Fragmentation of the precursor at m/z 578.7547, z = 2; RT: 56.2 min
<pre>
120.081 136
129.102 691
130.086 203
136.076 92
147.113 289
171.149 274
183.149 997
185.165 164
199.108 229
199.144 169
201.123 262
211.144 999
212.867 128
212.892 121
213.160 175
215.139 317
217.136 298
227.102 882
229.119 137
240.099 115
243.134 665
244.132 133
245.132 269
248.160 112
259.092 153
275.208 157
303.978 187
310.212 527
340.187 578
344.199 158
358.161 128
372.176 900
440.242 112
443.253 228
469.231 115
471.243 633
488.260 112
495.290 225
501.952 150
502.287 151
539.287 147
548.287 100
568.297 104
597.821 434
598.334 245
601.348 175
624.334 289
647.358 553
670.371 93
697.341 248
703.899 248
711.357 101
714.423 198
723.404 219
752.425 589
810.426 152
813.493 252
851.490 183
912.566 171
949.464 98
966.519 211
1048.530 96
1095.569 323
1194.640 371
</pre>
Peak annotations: 129.102: y1-H2O | 147.113: y1 | 130.086: y1-NH3 | 120.081: imm F | 240.099: b2 | 248.160: y2
Top candidate: (pyro)-QQMFEFDTK, high
Matched intensity: 9%
Cleavages seen: 3 of 8
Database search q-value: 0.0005
Source protein: Ubiquitin carboxyl-terminal hydrolase isozyme L5 (UCHL5, Q9Y5K5)
Residues: 146-154
Observed mass: 1155.495 Da
Residues whose order the peaks leave open: Q1-Q2, M3-D7
Likely also present: IEEVPELPLVVEDKVEGYKK/4 at m/z 579.07, with 243.134: b2 | 275.208: y2 | 372.176: b3 | 471.243: b4 | 495.290: y4 | 568.297: b5 | 624.334: y5 | 697.341: b6 | 723.404: y6 | 810.426: b7 | 1095.569: y9 | 1194.640: y10

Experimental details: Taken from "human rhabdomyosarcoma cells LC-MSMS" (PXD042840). The biological material was derived from Homo sapiens. Recorded for this sample: strain: RD cell line; EV-A71 strain H; material: cells; medium: DMEM with 2% FBS; treatment: EV-A71 infection + vehicle (PBS); dose: MOI 0.01; time: 24 h. Proteins were proteolysed with trypsin. Spectra were acquired by HCD fragmentation; the instrument was Q Exactive HF.